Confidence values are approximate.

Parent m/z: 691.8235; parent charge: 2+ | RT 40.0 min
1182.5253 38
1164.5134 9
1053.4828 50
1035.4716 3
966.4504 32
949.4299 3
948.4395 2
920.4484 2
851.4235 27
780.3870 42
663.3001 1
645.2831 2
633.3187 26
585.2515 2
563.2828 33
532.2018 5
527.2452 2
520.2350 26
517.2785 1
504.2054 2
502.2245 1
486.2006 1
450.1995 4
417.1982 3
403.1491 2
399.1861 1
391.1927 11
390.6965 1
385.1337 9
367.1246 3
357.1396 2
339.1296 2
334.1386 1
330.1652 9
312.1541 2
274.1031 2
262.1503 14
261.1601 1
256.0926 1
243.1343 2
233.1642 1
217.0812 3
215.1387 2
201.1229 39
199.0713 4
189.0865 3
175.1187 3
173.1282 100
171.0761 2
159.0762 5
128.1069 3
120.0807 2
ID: SIESN(+0.98)AFIEESR
Est. probability: 0.99
Precursor error: -2.7 ppm
Cleavages seen: 10 of 11
Measured neutral mass: 1381.632 Da
Order taken from the database: S1-I2
Ion assignments:
m/z 175.1187: y1
m/z 262.1503: y2
m/z 391.1927: y3
m/z 520.2350: y4
m/z 633.3187: y5
m/z 780.3870: y6
m/z 390.6965: y6^2
m/z 851.4235: y7
m/z 966.4504: y8
m/z 1053.4828: y9
m/z 527.2452: y9^2
m/z 1182.5253: y10
m/z 201.1229: b2
m/z 330.1652: b3
m/z 417.1982: b4
m/z 502.2245: y4-H2O
m/z 948.4395: y8-H2O
m/z 949.4299: y8-NH3
m/z 1035.4716: y9-H2O
m/z 1164.5134: y10-H2O
m/z 312.1541: b3-H2O
m/z 399.1861: b4-H2O
m/z 585.2515: b6-H2O
m/z 173.1282: a2
m/z 189.0865: internal ES-CO
m/z 199.0713: internal ES-H2O
m/z 215.1387: internal IE-CO
m/z 217.0812: internal ES
m/z 233.1642: internal FI-CO
m/z 243.1343: internal IE
m/z 256.0926: internal SN(+0.98)A-H2O
m/z 261.1601: internal FI
m/z 274.1031: internal SN(+0.98)A
m/z 334.1386: internal N(+0.98)AF
m/z 120.0807: immonium F

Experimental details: Species of origin: Homo sapiens. For these spectra the fragmentation method was HCD.